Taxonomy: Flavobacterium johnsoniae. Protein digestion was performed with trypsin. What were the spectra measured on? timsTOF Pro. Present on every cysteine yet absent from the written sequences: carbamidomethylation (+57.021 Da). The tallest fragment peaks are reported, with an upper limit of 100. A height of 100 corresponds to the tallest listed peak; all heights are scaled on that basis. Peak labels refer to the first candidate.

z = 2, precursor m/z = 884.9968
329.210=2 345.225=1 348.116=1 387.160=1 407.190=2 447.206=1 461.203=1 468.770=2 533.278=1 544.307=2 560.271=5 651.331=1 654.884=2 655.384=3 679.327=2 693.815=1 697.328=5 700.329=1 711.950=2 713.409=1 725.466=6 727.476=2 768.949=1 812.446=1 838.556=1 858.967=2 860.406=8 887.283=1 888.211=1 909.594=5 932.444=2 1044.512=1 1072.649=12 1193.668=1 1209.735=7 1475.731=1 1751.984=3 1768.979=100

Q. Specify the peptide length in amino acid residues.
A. 16 residues long.

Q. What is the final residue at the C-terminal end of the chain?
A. Arginine, written R.

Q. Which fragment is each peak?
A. y3 +LGR = 345.225 | y7 = 725.466 | y8 +L = 838.556 | y9 +A = 909.594 | y10 +Y = 1072.649 | y12++ +VH = 654.884 | y14++ +DI = 768.949 | b3 +MTD = 348.116 | b4 +I = 461.203 | b5 +V = 560.271 | b6 +H = 697.328 | b7 +Y = 860.406 | b9 +AL = 1044.512 | b6-H2O = 679.327 | precursor = 1768.979

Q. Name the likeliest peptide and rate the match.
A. MTDIVHYALPLGILGR
How sure: 99%